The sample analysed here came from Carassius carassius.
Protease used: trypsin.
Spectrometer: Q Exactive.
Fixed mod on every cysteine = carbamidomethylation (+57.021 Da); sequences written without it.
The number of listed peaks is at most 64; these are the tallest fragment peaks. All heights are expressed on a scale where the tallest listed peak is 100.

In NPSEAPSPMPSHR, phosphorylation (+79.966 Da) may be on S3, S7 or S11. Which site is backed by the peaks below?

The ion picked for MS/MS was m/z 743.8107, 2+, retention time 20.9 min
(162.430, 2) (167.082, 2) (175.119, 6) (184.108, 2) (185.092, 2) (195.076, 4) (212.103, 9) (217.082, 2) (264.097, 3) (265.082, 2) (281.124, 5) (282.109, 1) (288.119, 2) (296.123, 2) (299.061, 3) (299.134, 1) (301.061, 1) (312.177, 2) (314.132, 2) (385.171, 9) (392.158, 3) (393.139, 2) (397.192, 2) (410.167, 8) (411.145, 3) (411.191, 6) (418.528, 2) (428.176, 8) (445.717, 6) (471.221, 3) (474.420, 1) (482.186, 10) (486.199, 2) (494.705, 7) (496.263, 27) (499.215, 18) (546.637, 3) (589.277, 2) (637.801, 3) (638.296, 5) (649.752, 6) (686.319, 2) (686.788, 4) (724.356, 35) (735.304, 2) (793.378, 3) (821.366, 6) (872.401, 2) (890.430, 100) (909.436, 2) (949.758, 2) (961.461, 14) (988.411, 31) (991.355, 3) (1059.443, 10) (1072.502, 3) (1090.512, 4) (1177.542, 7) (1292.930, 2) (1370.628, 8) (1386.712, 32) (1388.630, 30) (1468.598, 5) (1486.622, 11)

S7 is the site: NPSEAPS(ph)PMPSHR. When tested against b(5) at 499.215, y(8) at 988.411 and y(9) at 1059.443, the placement at S7 holds and the placement at S3 does not. ion(s): y(4) at 496.263, y(6) at 724.356 and b(9) at 991.355 | fits: S7 | does not fit: S11.

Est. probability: 0.99
Fragment annotation: internal PS-18 167.082; y(1) 175.119; a(2) 184.108; internal PS 185.092; b(2)-17 195.076; b(2) 212.103; internal SE 217.082; b(3)-18 281.124; b(3)-17 282.109; internal SEA 288.119; internal PSE-18 296.123; b(3) 299.134; y(2) 312.177; internal PSE 314.132; internal PSEA 385.171; y(7)-98(2+) 397.192; b(4)-18 410.167; b(4)-17 411.145; b(4) 428.176; y(8)-98(2+) 445.717; a(5) 471.221; b(5)-17 482.186; y(8)-17(2+) 486.199; y(8)(2+) 494.705; y(4) 496.263; b(5) 499.215; y(11)-98(2+) 589.277; y(12)-98(2+) 637.801; y(12)(2+) 686.788; y(6) 724.356; precursor-17(2+) 735.304; y(7)-98 793.378; y(8)-98 890.430; y(9)-98 961.461; y(8) 988.411; b(9) 991.355; y(9) 1059.443; y(10)-98 1090.512; y(11)-98 1177.542; precursor 1486.622